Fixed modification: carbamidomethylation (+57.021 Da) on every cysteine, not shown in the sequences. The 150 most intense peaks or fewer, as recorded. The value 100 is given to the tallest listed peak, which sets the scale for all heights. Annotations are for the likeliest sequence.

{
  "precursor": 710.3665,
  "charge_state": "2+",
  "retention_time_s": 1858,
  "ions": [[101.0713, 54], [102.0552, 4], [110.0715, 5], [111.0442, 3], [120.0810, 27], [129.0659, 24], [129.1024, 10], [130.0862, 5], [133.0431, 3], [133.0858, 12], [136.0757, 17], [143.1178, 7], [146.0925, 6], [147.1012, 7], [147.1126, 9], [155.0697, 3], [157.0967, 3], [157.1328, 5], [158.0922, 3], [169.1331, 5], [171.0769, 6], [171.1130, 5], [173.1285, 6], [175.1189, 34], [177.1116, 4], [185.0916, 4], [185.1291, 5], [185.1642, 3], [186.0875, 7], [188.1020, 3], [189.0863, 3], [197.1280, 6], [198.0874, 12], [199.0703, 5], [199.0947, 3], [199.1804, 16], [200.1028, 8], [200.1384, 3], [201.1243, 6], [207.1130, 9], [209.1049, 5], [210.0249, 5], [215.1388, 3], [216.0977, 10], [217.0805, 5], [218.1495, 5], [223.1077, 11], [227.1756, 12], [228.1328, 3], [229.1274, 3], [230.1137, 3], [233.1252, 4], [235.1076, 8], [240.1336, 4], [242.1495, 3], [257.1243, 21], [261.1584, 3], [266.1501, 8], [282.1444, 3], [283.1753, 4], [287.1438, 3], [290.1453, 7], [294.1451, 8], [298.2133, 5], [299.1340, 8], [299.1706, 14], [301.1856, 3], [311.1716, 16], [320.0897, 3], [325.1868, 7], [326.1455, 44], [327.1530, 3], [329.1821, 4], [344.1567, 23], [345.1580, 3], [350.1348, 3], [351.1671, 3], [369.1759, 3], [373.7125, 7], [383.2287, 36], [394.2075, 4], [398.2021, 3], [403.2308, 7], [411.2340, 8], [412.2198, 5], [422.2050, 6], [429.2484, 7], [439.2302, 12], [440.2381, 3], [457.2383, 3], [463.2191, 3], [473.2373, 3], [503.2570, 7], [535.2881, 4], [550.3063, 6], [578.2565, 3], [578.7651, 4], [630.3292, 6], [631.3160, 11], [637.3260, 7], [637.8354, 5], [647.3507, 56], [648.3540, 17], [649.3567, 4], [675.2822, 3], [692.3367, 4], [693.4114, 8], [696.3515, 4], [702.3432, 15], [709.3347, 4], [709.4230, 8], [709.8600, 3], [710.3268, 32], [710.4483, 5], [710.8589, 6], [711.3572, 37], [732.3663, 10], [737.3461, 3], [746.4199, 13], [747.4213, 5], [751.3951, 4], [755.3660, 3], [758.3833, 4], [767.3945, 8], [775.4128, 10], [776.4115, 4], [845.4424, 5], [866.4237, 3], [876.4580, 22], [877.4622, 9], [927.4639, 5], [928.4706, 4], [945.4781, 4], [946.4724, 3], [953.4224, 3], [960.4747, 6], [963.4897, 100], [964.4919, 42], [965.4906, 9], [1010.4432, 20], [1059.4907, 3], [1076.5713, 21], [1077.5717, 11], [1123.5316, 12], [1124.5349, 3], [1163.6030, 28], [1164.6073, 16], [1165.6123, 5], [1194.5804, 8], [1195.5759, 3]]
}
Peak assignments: 101.07: a2, 120.08: immonium F, 129.07: b2, 158.09: y1-NH3, 171.08: ST-H2O internal, 173.13: SI-CO internal, 175.12: y1, 188.10: QS-CO internal, 189.09: ST internal, 198.09: QS-H2O internal, 200.10: AQ internal, 201.12: SI internal, 216.10: QS internal, 229.13: a3, 230.11: TQ internal, 257.12: b3, 261.16: FL internal, 290.15: y2, 311.17: QSI-H2O internal, 326.15: b4-H2O, 329.18: QSI internal, 344.16: b4, 345.16: b4 M+1, 403.23: y3, 429.25: a5, 439.23: b5-H2O, 457.24: b5, 473.24: PFLD internal, 630.33: y5-NH3, 637.33: y11-H2O++, 647.35: y5, 648.35: y5 M+1, 649.36: y5 M+2, 755.37: b8-H2O, 758.38: y6-NH3, 775.41: y6, 776.41: y6 M+1, 876.46: y7, 877.46: y7 M+1, 945.48: y8-H2O, 963.49: y8, 964.49: y8 M+1, 965.49: y8 M+2, 1076.57: y9, 1077.57: y9 M+1, 1163.60: y10, 1164.61: y10 M+1, 1165.61: y10 M+2
Top candidate: GAQSISTQPFLDR
Match confidence: very high, 99%
Modified residues: none | Calculated monoisotopic mass: 1418.7154 Da | Precursor error: +2.2 ppm | Cleavages seen: 10 of 12 | Order not fixed by the main ion series: G1-A2, P9-F10
Looks chimeric with: QGLLGSESDFSGPK, charge 2, m/z 711.35; its peaks: 147.11: y1, 186.09: b2, 299.17: b3, 301.19: y3, 535.29: y5, 737.35: y7, 953.42: y9, 1010.44: y10, 1123.53: y11

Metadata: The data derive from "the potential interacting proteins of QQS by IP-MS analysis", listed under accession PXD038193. Organism(s): Arabidopsis thaliana. Conditions of this sample: material: anthers; time: flower stage 12-15; genotype: QQS overexpression (35S:QQS-GFP); extract: anti-GFP immunoprecipitation. The proteins were cleaved with trypsin. Fragment spectra were generated by HCD and measured on LTQ.